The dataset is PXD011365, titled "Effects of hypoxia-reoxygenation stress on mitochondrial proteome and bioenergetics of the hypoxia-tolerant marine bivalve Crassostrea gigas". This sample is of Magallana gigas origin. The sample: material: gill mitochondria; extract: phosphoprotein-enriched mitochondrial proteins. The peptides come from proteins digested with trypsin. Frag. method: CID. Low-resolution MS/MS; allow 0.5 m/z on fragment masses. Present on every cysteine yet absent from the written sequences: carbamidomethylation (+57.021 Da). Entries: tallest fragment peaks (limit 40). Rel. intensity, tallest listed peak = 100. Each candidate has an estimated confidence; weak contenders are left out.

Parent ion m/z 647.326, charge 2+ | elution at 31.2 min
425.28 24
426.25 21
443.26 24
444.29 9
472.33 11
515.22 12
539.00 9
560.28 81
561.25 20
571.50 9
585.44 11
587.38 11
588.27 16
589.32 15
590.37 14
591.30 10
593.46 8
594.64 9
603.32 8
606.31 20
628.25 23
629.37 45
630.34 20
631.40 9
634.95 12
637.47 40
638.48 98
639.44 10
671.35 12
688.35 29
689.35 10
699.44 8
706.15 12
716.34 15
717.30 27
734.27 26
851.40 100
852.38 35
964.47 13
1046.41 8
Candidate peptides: {"GGNTLYQPSQTK": "99%"}
Modifications: none; Formula: C55H88N16O20; Cleavages seen: 5 of 11; Neutral mass: 1292.637 Da
Peak assignments:
y5 560.28
y6 688.35
y7 851.40
y8 964.47
b5 443.26
b6 606.31
b7 734.27
b10 1046.41
y6-NH3 671.35
b5-H2O 425.28
b6-H2O 588.27
b7-H2O 716.34
b7-NH3 717.30
parent-H2O(2+) 638.48
b5 M+1 444.29
y5 M+1 561.25
y6 M+1 689.35
y7 M+1 852.38